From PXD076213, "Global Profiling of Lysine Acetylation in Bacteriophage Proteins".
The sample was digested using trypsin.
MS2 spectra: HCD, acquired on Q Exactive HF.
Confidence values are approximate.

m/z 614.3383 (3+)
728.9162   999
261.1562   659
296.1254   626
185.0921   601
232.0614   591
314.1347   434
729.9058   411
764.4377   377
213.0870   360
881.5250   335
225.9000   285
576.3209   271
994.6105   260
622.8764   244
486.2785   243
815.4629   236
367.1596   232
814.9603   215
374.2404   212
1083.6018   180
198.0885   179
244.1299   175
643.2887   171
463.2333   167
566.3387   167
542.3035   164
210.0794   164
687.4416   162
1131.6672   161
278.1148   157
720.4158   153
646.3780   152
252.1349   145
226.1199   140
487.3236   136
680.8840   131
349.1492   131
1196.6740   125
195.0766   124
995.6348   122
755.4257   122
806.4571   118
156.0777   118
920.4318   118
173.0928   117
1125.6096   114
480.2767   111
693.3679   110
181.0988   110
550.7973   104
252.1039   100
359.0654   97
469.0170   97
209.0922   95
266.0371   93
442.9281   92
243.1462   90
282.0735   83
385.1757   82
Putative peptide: DPTAPDLHLGHTVLINK, probability 0.99
Elemental formula: C82H133N23O25
Precursor mass error: +4.8 ppm
Measured neutral mass: 1839.993 Da
Order not shown by the fragments: D1-P2, P5-D6, G10-H11, T12-V13, N16-K17
Ion assignments:
728.9162   999 [y13++]
261.1562   659 [y2+]
296.1254   626 [b3-H2O+]
185.0921   601 [a2+]
232.0614   591 [unassigned]
314.1347   434 [b3+]
729.9058   411 [unassigned]
764.4377   377 [y14++]
213.0870   360 [b2+]
881.5250   335 [y8+]
225.9000   285 [unassigned]
576.3209   271 [unassigned]
994.6105   260 [y9+]
622.8764   244 [y11++]
486.2785   243 [unassigned]
815.4629   236 [y15++ isotope]
367.1596   232 [b4-H2O+]
814.9603   215 [y15++]
374.2404   212 [y3+]
1083.6018   180 [unassigned]
198.0885   179 [unassigned]
244.1299   175 [y2-NH3+]
643.2887   171 [unassigned]
463.2333   167 [int PDLH]
566.3387   167 [y10++]
542.3035   164 [unassigned]
210.0794   164 [unassigned]
687.4416   162 [y6+]
1131.6672   161 [y10+]
278.1148   157 [unassigned]
720.4158   153 [unassigned]
646.3780   152 [unassigned]
252.1349   145 [unassigned]
226.1199   140 [unassigned]
487.3236   136 [y4+]
680.8840   131 [unassigned]
349.1492   131 [unassigned]
1196.6740   125 [unassigned]
195.0766   124 [b2-H2O+]
995.6348   122 [unassigned]
755.4257   122 [y14-H2O++]
806.4571   118 [y15-NH3++]
156.0777   118 [unassigned]
920.4318   118 [unassigned]
173.0928   117 [int TA]
1125.6096   114 [unassigned]
480.2767   111 [unassigned]
693.3679   110 [unassigned]
181.0988   110 [unassigned]
550.7973   104 [unassigned]
252.1039   100 [unassigned]
359.0654   97 [unassigned]
469.0170   97 [unassigned]
209.0922   95 [unassigned]
266.0371   93 [unassigned]
442.9281   92 [unassigned]
243.1462   90 [y2-H2O+]
282.0735   83 [unassigned]
385.1757   82 [b4+]